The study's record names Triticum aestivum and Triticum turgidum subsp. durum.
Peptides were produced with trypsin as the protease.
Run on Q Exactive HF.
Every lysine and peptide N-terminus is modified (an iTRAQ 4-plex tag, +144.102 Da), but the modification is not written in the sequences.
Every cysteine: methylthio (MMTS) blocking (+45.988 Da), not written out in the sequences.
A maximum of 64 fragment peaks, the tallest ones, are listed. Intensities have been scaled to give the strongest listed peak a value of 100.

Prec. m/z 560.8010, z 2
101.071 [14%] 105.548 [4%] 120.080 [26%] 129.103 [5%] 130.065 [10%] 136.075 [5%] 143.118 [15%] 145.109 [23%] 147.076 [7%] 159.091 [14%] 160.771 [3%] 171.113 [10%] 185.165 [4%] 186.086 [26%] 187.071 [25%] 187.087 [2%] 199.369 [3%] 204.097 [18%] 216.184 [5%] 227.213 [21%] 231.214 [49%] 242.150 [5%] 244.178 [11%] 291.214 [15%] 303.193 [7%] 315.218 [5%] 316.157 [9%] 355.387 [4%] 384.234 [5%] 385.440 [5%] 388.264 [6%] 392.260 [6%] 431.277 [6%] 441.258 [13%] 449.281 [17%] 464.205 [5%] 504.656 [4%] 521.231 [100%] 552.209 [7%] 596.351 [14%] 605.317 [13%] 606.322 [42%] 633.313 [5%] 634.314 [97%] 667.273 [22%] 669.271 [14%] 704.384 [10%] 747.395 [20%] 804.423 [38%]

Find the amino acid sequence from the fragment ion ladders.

In neutral form, the 2+ precursor at m/z 560.8010 has a mass of 1119.587 Da.

The b ladder begins at 1.007 (a proton) and is read from the N-terminus:
b1 244.178: +243.171 = V with the terminal +144.10
b2 315.218: +71.040 = A
b3 464.205: +148.987 = C(+45.99)
b4 521.231: +57.026 = G
b5 634.314: +113.083 = L/I
b6 747.395: +113.081 = L/I
b7 804.423: +57.028 = G
Step from the last b ion to MH+ less water: 298.16 = a gap, left open

Together the steps give VACGLLG[298.16 Da], with each open stretch written as its mass. I and L are not distinguished.

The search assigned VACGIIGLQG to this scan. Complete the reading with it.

298.16 = LQG (calculated 298.164)
Peptide mass: 1119.590 Da (calculated).

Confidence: firm, 99%
Peak labels: 204.097: y2, 244.178: b1, 315.218: b2, 464.205: b3, 521.231: b4, 634.314: b5, 747.395: b6, 804.423: b7, 186.086: y2-H2O, 187.071: y2-NH3, 216.184: a1, 606.322: a5, 143.118: int(GI-CO), 171.113: int(GI), 242.150: int(LQ), 101.071: Imm-Q, 145.109: whole tag